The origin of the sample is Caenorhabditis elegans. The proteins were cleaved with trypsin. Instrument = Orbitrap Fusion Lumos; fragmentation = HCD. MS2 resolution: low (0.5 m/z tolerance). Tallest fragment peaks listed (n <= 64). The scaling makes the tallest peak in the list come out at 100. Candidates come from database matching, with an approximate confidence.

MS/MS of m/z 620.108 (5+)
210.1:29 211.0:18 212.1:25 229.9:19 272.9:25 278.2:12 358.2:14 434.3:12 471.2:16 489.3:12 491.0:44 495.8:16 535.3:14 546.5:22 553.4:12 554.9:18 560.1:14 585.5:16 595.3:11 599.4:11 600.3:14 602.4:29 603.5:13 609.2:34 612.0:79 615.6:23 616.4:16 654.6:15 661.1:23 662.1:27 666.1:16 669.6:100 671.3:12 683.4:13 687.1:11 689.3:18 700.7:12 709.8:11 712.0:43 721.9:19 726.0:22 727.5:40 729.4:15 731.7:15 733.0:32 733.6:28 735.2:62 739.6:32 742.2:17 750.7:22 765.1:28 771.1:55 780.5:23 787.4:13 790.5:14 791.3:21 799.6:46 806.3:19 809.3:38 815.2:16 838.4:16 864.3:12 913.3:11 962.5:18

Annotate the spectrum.
553.4 -> y4, 491.0 -> y8²⁺, 612.0 -> y10²⁺, 669.6 -> y11²⁺, 735.2 -> y12²⁺, 799.6 -> y13²⁺, 864.3 -> y14²⁺, 733.0 -> y18³⁺, 771.1 -> y19³⁺, 809.3 -> y20³⁺, 471.2 -> b4, 787.4 -> b7, 750.7 -> b13²⁺, 815.2 -> b14²⁺, 535.3 -> y4-H2O, 210.1 -> b2-H2O

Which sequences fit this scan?
LNNENSDLNRSLEEMDNQLNSLHRLK, probability 99%